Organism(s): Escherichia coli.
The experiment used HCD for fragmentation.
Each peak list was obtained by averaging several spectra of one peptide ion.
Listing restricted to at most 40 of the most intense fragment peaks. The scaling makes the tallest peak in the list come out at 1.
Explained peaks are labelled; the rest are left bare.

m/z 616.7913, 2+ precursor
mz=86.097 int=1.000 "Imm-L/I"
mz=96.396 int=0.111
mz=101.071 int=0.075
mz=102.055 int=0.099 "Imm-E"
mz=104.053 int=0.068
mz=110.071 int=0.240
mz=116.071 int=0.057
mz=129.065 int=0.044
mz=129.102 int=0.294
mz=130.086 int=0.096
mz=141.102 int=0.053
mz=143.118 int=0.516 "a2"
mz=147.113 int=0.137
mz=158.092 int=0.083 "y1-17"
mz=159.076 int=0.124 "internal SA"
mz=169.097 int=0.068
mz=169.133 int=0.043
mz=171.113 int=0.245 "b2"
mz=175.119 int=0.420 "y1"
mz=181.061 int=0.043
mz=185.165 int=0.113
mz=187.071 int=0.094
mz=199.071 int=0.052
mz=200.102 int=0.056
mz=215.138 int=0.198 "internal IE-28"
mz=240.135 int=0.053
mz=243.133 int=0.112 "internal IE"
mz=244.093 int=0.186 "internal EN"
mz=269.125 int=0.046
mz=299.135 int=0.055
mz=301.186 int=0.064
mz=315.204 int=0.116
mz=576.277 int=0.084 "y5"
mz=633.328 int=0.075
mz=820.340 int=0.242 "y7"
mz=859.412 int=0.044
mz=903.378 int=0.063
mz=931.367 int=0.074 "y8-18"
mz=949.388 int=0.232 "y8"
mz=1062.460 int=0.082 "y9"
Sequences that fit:
1. AVIES(fo)ENSAER (prob. 0.95)
2. AVIESENS(fo)AER (prob. 0.05)
Localization is not certain.
Chemical formula: C49H81N15O22 | Theoretical neutral mass: 1231.5681 Da | Share of listed intensity explained: 63% | Bonds covered: 5 of 10 | Species: Escherichia coli | Residues whose order the peaks leave open: A1-V2, S5-E6, N7-E10